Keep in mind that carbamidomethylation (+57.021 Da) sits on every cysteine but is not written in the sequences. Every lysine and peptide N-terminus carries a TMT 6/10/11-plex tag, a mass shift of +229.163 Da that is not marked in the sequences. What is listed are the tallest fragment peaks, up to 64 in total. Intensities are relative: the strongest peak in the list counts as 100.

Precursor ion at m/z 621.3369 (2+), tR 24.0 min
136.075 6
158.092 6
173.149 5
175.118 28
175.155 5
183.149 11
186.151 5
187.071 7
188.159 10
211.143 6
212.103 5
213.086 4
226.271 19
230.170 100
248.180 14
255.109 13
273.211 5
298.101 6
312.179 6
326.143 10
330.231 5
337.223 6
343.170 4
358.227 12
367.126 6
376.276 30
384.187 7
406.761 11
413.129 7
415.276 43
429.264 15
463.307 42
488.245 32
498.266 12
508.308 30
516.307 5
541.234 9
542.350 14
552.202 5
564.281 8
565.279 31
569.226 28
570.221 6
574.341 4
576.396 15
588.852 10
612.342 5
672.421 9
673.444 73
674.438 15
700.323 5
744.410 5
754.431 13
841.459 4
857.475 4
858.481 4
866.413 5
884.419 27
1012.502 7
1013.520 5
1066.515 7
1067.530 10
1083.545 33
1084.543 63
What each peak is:
y1 +R: 175.118
y4 +SPE: 488.245
y6 +PD: 700.323
b1 +Q: 358.227
b2 +A: 429.264
b3 +L: 542.350
b5 +PD: 754.431
b6 +S: 841.459
y1-NH3: 158.092
y3-NH3: 384.187
a1: 330.231
cleaved tag: 230.170
Match: QALPDSPER - 0.98
Modified residues: only the fixed ones | Chemical formula: C50[13C]4H89N14[15N]O18 | Explained intensity: 25% | Cleavages seen: 6 of 8 | From protein: E3 ubiquitin-protein ligase TRIM11 (TRIM11, Q96F44) | Neutral mass: 1240.659 Da | Stretches of unproven order: P4-D5, P7-E8

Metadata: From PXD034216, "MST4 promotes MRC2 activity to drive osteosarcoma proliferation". Biological source: Homo sapiens. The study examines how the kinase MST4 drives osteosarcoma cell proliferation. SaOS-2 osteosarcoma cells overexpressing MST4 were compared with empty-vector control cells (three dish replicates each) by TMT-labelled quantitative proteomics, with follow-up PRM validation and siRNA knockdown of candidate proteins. Experimental condition: strain: SaOS-2; material: osteosarcoma cells; tmt mix: MST4 overexpression and empty vector control, three replicates each. Digestion: trypsin. Measured on Orbitrap Fusion (HCD).